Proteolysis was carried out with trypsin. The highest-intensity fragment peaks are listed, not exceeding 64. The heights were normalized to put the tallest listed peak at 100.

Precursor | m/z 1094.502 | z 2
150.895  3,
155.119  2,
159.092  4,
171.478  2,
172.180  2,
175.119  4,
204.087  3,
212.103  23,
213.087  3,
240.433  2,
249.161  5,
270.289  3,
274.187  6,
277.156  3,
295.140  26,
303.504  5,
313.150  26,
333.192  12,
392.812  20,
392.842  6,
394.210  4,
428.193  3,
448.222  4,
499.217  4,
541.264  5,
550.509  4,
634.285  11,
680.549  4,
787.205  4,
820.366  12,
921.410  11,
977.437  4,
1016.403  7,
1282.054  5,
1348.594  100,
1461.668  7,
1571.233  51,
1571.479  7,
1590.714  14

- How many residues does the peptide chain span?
  19 residues in total.

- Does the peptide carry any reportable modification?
  No, there is none to report.

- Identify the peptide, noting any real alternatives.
  GEPNTVELPSGWTWADDWK
Confidence: 0.99

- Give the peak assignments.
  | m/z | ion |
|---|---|
| 333.192 | y2 |
| 448.222 | y3 |
| 634.285 | y5 |
| 820.366 | y6 |
| 921.410 | y7 |
| 1348.594 | y11 |
| 1461.668 | y12 |
| 1590.714 | y13 |
| 499.217 | b5 |
| 212.103 | internal-PN |
| 295.140 | internal-PNT-18 |
| 313.150 | internal-PNT |
| 428.193 | internal-PSGW |
| 541.264 | internal-PNTVE |
| 159.092 | immonium W |